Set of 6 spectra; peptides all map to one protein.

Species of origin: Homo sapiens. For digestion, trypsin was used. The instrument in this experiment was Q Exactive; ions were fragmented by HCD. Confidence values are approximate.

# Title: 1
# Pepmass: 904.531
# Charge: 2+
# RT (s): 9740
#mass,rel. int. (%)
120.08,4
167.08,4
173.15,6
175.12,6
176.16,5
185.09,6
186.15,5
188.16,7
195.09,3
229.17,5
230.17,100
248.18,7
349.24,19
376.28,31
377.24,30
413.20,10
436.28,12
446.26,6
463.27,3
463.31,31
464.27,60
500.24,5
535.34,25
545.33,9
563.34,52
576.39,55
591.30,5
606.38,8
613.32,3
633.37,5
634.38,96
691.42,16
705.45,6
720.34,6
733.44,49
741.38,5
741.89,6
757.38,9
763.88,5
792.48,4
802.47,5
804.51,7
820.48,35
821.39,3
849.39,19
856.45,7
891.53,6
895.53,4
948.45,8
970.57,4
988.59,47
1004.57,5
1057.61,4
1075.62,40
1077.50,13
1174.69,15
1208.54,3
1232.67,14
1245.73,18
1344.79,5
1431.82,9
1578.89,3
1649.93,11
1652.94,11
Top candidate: [+229.1629]-FSVAVSPSLDLSK[+229.1629]
Estimated confidence: 0.99
Fragment ions: cleaved tag at 230.17 | b4 at 634.38 | b2 at 464.27 | y3 at 576.39 | b3 at 563.34 | b5 at 733.44 | y7 at 988.59 | y8 at 1075.62 | b6 at 820.48 | y1 at 376.28 | y2 at 463.31 | b1 at 377.24 | a3 at 535.34 | a1 at 349.24 | y10 at 1245.73 | y4 at 691.42 | y9 at 1174.69 | b10 at 1232.67 | a2 at 436.28 | int. PSLD at 413.20 | b3-18 at 545.33 | y12 at 1431.82 | a4 at 606.38 | y5 at 804.51 | y6 at 891.53 | a5 at 705.45 | b2-18 at 446.26 | int. SP at 185.09 | b6-18 at 802.47 | y11 at 1344.79 | b8 at 1004.57 | a6 at 792.48 | int. SP-18 at 167.08 | y8-18 at 1057.61 | y7-18 at 970.57 | imm(F) at 120.08 | parent-18(2+) at 895.53 | int. PSLDLS at 613.32

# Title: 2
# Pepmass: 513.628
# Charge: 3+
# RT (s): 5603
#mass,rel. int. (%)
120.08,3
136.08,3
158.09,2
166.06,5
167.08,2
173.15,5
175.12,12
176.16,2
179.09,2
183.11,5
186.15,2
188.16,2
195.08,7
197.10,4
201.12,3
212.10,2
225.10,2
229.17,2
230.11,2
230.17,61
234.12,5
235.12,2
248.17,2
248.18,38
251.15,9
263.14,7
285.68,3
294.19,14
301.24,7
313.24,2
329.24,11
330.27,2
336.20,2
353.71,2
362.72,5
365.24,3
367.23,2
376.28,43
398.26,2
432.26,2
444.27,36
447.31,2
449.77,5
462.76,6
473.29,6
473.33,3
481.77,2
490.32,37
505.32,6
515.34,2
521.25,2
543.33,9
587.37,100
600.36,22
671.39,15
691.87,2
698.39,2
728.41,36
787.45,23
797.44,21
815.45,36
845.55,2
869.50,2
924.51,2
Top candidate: [+229.1629]-VN[+0.9840]VGAGSHPNK[+229.1629]
Estimated confidence: 0.99
Fragment ions: y3 at 587.37 | cleaved tag at 230.17 | y1 at 376.28 | y2 at 490.32 | b6 at 728.41 | b7 at 815.45 | b2 at 444.27 | a7 at 787.45 | b4 at 600.36 | b7-18 at 797.44 | b5 at 671.39 | y3(2+) at 294.19 | b1 at 329.24 | b3 at 543.33 | a1 at 301.24 | y2-17 at 473.29 | y4(2+) at 362.72 | int. SH-28 at 197.10 | y3-17(2+) at 285.68 | int. PN at 212.10 | a3 at 515.34 | int. SH at 225.10 | int. HP at 235.12

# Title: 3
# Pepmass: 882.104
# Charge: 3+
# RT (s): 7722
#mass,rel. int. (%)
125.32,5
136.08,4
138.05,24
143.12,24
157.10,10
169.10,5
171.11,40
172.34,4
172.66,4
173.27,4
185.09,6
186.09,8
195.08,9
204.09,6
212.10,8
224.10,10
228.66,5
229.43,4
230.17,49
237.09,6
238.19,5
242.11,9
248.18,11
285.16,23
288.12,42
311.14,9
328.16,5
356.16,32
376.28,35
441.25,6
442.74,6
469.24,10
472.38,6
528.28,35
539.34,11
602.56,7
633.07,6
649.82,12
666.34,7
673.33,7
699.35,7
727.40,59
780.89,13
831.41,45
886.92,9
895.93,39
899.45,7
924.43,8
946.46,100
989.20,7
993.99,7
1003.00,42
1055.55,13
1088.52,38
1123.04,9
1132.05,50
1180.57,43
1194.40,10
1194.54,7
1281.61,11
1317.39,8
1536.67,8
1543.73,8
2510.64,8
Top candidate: VANPSGNLTETYVQDRGDGMYK[+229.1629]
Estimated confidence: 0.99
Fragment ions: y14(2+) at 946.46 | y4 at 727.40 | y18(2+) at 1132.05 | cleaved tag at 230.17 | y12(2+) at 831.41 | y19(2+) at 1180.57 | y15(2+) at 1003.00 | b2 at 171.11 | y13(2+) at 895.93 | y17(2+) at 1088.52 | y1 at 376.28 | y7(2+) at 528.28 | int. NPSG at 356.16 | a2 at 143.12 | b3 at 285.16 | y11(2+) at 780.89 | y7 at 1055.55 | y9(2+) at 649.82 | y2 at 539.34 | y9-17 at 1281.61 | b5 at 469.24 | int. PS-28 at 157.10 | int. PSG-18 at 224.10 | y18-18(2+) at 1123.04 | int. PSG at 242.11 | y13-18(2+) at 886.92 | int. AN at 186.09 | y11-17 at 1543.73 | int. NP at 212.10 | y15-18(2+) at 993.99 | y10(2+) at 699.35 | y6 at 899.45 | a5 at 441.25 | int. PS at 185.09 | imm(Y) at 136.08

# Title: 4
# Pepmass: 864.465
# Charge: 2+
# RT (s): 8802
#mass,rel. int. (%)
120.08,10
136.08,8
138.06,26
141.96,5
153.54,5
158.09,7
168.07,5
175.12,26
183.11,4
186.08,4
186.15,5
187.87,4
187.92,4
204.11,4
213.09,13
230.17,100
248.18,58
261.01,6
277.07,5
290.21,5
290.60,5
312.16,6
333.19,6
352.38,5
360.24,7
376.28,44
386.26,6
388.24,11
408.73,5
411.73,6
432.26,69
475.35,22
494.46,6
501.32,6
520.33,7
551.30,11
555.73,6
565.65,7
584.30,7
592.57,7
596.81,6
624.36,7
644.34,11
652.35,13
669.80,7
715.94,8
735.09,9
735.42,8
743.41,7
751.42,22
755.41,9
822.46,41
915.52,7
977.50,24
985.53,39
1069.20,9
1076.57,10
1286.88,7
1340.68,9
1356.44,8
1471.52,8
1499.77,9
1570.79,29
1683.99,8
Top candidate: [+229.1629]-GTYTVAYVPDVTGR
Estimated confidence: 0.99
Fragment ions: cleaved tag at 230.17 | y4 at 432.26 | b6 at 822.46 | b7 at 985.53 | y1 at 175.12 | y9 at 977.50 | b5 at 751.42 | b4 at 652.35 | b2 at 388.24 | b3 at 551.30 | y6 at 644.34 | y10 at 1076.57 | y12 at 1340.68 | imm(Y) at 136.08 | a4 at 624.36 | a2 at 360.24 | y1-17 at 158.09 | y7 at 743.41 | y3 at 333.19 | int. VPD at 312.16

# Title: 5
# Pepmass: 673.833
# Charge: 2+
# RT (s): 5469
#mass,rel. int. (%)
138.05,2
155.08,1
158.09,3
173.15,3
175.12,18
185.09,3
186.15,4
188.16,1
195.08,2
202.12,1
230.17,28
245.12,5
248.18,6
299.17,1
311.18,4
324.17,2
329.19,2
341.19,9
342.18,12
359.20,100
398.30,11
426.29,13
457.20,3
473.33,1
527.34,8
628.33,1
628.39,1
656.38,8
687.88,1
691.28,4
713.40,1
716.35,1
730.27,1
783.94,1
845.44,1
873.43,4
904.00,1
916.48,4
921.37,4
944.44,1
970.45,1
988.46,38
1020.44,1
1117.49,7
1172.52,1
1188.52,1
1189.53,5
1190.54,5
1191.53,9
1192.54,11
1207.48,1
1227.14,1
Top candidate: [+229.1629]-PVTEGC[+57.0215]DPSR
Estimated confidence: 0.99
Fragment ions: y3 at 359.20 | b7 at 988.46 | cleaved tag at 230.17 | y1 at 175.12 | b2 at 426.29 | y3-17 at 342.18 | a2 at 398.30 | y3-18 at 341.19 | b3 at 527.34 | b4 at 656.38 | y2-17 at 245.12 | y6 at 691.28 | b6 at 873.43 | y8 at 921.37 | int. PS at 185.09 | y4-17 at 457.20 | y1-17 at 158.09 | y9 at 1020.44 | b5 at 713.40 | a4 at 628.39 | b7-18 at 970.45 | a6 at 845.44

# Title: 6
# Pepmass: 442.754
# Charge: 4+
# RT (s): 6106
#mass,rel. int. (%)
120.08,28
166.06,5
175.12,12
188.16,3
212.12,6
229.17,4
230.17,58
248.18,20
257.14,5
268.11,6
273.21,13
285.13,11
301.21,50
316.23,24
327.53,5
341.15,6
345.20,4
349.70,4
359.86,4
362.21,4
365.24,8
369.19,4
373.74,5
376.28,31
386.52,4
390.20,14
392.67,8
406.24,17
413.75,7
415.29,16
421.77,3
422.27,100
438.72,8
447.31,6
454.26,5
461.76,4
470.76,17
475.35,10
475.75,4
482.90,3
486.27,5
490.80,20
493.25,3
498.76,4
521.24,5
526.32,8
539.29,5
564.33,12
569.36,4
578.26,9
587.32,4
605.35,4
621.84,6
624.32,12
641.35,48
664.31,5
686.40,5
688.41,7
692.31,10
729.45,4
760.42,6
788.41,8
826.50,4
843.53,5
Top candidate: [+229.1629]-APQDFHPDRVK[+229.1629]
Estimated confidence: 0.99
Fragment ions: y5(2+) at 422.27 | cleaved tag at 230.17 | b1 at 301.21 | b4 at 641.35 | y1 at 376.28 | imm(F) at 120.08 | y3(2+) at 316.23 | y6(2+) at 490.80 | a1 at 273.21 | y7(2+) at 564.33 | b4-17 at 624.32 | int. FH at 285.13 | y2 at 475.35 | b3 at 526.32 | b5 at 788.41 | y5-17(2+) at 413.75 | y8(2+) at 621.84 | int. PQD at 341.15 | a5 at 760.42 | y5 at 843.53 | int. FH-28 at 257.14 | y4(2+) at 373.74 | y6(3+) at 327.53 | y4-17 at 729.45 | y5-17 at 826.50 | int. PDR at 369.19

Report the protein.
Filamin-A (FLNA, P21333).